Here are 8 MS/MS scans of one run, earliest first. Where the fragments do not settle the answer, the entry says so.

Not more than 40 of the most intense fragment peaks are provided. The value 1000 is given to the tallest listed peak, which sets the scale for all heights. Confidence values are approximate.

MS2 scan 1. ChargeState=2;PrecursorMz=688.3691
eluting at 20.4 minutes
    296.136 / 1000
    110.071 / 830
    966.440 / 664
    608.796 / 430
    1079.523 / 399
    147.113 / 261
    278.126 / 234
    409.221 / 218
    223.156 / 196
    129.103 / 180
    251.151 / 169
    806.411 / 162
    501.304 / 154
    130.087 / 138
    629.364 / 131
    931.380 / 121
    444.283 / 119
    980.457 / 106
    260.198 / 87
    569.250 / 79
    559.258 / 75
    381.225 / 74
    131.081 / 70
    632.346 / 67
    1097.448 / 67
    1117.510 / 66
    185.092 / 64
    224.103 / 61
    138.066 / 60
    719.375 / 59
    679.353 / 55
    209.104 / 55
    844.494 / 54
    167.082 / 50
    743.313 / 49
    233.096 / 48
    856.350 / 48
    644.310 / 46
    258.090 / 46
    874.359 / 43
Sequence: EMGTLSKPGLQSK - strong
Calculated monoisotopic mass: 1374.7177 Da
Error: +4.3 ppm
Organism: Arabidopsis thaliana
Interpreted peaks: y1+ 147.113, y1-H2O+ 129.103, y1-NH3+ 130.087, y6+ 629.364, precursor-H2O++ 679.353, y8+ 844.494, a2+ 233.096

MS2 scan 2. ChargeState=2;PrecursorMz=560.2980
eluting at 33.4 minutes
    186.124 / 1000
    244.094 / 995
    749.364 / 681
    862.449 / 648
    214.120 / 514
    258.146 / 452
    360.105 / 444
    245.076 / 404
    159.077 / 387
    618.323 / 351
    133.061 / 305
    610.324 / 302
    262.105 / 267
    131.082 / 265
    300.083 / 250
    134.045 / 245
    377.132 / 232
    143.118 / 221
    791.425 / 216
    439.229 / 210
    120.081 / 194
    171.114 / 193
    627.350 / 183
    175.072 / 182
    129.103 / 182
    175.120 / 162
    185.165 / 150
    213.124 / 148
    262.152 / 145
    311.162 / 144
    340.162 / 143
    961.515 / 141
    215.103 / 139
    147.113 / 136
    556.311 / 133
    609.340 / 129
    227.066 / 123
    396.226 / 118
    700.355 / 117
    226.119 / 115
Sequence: SAVLMNLESR - very strong
Calculated monoisotopic mass: 1118.5754 Da
Error: +5.4 ppm
Interpreted peaks: y6+ 749.364, y7+ 862.449, b3+ 258.146, b2+ 159.077, y5+ 618.323, a2+ 131.082, y1+ 175.120, y2+ 262.152, y8+ 961.515

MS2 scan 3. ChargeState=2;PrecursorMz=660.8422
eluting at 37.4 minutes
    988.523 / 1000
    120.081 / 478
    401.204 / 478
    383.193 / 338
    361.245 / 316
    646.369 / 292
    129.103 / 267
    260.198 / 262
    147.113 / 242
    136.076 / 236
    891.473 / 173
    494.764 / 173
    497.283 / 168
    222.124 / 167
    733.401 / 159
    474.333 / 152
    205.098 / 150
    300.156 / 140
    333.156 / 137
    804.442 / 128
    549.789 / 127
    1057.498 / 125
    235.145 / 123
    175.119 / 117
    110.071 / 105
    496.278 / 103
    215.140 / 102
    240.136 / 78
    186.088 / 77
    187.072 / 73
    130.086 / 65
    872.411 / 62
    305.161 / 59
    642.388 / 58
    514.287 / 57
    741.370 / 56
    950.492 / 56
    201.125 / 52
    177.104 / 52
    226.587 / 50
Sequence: FGQPSASPGFLGR - very strong
Calculated monoisotopic mass: 1319.6622 Da
Error: +5.8 ppm
Interpreted peaks: y10+ 988.523, imm. F 120.081, y6+ 646.369, y9+ 891.473, y10++ 494.764, y7+ 733.401, b2+ 205.098, b3+ 333.156, y8+ 804.442, y11-H2O++ 549.789, y1+ 175.119, int(GQ) 186.088, a3+ 305.161, a2+ 177.104

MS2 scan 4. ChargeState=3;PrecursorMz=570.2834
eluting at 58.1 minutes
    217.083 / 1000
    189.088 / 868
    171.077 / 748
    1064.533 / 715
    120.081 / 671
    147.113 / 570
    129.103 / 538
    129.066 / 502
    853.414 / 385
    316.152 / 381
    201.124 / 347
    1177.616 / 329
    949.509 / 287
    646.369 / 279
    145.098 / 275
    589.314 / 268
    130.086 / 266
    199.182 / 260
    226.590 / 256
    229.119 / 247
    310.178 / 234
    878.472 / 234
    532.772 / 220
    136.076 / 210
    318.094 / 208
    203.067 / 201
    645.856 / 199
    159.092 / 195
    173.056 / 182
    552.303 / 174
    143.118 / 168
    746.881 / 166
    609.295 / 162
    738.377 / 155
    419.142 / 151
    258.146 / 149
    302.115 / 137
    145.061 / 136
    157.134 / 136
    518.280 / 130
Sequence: TDSDIIDATMKELEK - very strong
Calculated monoisotopic mass: 1707.8237 Da
Error: +2.7 ppm
Interpreted peaks: b2+ 217.083, a2+ 189.088, y9+ 1064.533, y1+ 147.113, y1-H2O+ 129.103, int(SDI) 316.152, int(DI-CO) 201.124, y10+ 1177.616, y8+ 949.509, y5+ 646.369, y10++ 589.314, y1-NH3+ 130.086, int(DI) 229.119, y7+ 878.472, y9++ 532.772, int(DSD) 318.094, int(DS) 203.067, y11++ 645.856, y13++ 746.881, y13-NH3++ 738.377, b4+ 419.142, y2-H2O+ 258.146, y4+ 518.280

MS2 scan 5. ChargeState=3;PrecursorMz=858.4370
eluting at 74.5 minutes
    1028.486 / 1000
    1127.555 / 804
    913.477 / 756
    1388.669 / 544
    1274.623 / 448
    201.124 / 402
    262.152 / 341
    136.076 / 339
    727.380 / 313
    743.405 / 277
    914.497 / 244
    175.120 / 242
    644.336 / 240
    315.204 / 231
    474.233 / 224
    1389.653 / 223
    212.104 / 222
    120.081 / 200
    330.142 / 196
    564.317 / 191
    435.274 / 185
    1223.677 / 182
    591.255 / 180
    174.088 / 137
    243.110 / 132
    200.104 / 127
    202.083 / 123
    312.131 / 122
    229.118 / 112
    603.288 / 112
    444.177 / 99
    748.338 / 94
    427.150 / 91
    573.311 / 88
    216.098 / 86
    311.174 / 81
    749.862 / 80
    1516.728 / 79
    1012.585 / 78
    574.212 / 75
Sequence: AQAANFPFC[Carbamidomethyl]TIEPNVGIVAVPDSR - strong
Calculated monoisotopic mass: 2572.2744 Da
Error: +5.7 ppm
Interpreted peaks: y2+ 262.152, y7+ 743.405, y1+ 175.120, y6+ 644.336, y4+ 474.233, imm. F 120.081, y12+ 1223.677, b2+ 200.104, b6+ 603.288, int(PFC[Carbamidomethyl]TIE) 748.338, int(PNV) 311.174, y10+ 1012.585
Further peaks fit a co-eluting peptide: NSQNFVDWYEFLR [z=2] - b2+ 202.083, b3+ 330.142, y3+ 435.274, y4+ 564.317, b5+ 591.255, y5+ 727.380, y7+ 1028.486, y8+ 1127.555, y9+ 1274.623, y10+ 1388.669, y11+ 1516.728

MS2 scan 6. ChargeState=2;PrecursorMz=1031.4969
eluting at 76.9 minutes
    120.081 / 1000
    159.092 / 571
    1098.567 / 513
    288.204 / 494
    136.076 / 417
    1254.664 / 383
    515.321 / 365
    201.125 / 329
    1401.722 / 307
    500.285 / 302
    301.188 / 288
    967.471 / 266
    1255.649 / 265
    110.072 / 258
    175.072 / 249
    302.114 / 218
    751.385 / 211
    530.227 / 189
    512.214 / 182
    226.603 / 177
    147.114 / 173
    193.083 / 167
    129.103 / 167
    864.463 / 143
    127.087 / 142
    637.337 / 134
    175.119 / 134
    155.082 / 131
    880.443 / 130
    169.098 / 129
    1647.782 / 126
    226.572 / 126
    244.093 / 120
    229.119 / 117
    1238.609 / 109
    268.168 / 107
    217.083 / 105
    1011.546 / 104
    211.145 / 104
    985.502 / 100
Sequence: EVWDMFGVSFINHPDLR - very strong
Calculated monoisotopic mass: 2060.9778 Da
Error: +0.7 ppm
Interpreted peaks: imm. F 120.081, imm. W 159.092, y9+ 1098.567, y2+ 288.204, y11+ 1254.664, a2+ 201.125, y12+ 1401.722, y4+ 500.285, imm. H 110.072, int(WD) 302.114, y6+ 751.385, b4+ 530.227, b4-H2O+ 512.214, y7+ 864.463, y5+ 637.337, y1+ 175.119, y14+ 1647.782, b2+ 229.119, y8+ 1011.546

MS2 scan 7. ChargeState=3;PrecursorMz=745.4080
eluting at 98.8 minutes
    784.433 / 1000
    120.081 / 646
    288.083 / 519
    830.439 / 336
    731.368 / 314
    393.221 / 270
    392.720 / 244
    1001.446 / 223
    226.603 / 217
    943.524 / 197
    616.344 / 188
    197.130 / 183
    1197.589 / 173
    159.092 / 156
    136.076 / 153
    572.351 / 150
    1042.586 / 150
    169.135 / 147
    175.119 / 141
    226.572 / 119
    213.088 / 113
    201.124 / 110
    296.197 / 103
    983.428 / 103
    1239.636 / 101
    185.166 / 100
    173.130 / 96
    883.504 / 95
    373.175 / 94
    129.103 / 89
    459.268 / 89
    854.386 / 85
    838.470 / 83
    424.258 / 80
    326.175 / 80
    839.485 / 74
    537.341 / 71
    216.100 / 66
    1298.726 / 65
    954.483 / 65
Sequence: DGDLPVVQITAELVPDIVGQR - strong
Calculated monoisotopic mass: 2233.1954 Da
Error: +3.0 ppm
Interpreted peaks: y7+ 784.433, b3+ 288.083, y7++ 392.720, y5+ 572.351, y1+ 175.119, int(PVV) 296.197, y8+ 883.504, y4+ 459.268, int(PVVQ) 424.258, int(PVVQI) 537.341

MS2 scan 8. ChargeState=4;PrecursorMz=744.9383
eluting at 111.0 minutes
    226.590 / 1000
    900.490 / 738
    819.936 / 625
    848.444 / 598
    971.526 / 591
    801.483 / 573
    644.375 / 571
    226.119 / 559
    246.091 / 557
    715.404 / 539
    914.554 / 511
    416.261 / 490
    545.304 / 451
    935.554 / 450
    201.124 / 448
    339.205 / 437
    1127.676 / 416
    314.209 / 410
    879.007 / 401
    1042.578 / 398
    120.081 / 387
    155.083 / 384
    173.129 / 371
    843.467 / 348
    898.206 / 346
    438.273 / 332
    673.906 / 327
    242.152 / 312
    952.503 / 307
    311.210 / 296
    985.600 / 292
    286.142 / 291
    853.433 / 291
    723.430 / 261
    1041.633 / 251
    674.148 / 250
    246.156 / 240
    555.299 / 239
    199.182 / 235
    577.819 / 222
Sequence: DGLPGALVTALVLGVHELGHILVANSLGIK - weak
Interpreted peaks: y8+ 801.483, y18++ 935.554, y22++ 1127.676, y17++ 879.007, b3+ 286.142, y14-H2O++ 723.430, y20++ 1041.633

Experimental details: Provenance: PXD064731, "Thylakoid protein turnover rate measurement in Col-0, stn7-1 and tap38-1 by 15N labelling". Species: Arabidopsis thaliana. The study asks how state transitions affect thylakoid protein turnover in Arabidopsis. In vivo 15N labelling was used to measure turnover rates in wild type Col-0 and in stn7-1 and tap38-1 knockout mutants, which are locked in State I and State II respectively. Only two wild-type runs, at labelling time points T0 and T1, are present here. Thylakoid proteins reduced (TCEP), alkylated (iodoacetamide), trypsin in-solution digest, C18 desalting; nano-LC (Ultimate 3000, PepMap C18) on Orbitrap Exploris 240 with a long acetonitrile gradient; 15N metabolic labelling for turnover. The digestion used trypsin. Measured on Orbitrap Exploris 240 (HCD).